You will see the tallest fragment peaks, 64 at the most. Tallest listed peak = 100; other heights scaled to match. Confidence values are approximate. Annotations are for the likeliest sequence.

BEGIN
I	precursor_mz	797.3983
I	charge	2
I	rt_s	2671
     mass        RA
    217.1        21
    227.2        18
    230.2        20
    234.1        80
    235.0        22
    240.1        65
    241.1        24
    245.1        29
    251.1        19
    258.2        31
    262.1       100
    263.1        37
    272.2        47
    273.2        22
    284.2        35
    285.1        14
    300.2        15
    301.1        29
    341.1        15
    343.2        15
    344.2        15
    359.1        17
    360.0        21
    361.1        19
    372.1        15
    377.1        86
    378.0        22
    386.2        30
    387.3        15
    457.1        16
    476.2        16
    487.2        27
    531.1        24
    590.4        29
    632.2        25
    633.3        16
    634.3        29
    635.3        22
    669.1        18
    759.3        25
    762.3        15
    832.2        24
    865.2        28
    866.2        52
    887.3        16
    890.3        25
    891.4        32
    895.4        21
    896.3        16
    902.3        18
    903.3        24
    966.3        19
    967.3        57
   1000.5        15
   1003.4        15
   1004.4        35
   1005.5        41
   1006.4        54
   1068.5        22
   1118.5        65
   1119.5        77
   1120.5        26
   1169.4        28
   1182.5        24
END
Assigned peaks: y(2) +PR (272.2) | y(3) +N (386.2) | y(4) +T (487.2) | y(5) +F (634.3) | y(7) +NM(ox) (895.4) | y(8) +A (966.3) | b(2) +LL (227.2) | y(7)+i (896.3)
First choice: LLWNTANM(ox)FTNPR
ID confidence: fairly high, 90%
Formula: C71H108N20O20S | Precursor error: +3.2 ppm | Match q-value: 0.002 | From protein: Xylose isomerase (xylA, P0CI80) | Species: Bacillus subtilis

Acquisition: The biological material was derived from Bacillus subtilis subsp. subtilis NCIB 3610 = ATCC 6051 = DSM 10. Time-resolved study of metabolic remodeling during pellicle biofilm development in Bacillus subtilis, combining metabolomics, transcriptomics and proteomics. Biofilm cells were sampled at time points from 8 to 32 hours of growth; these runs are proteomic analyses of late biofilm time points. The enzyme used for digestion was trypsin. These are HCD spectra. Expect fragment mass errors of up to 0.5 m/z.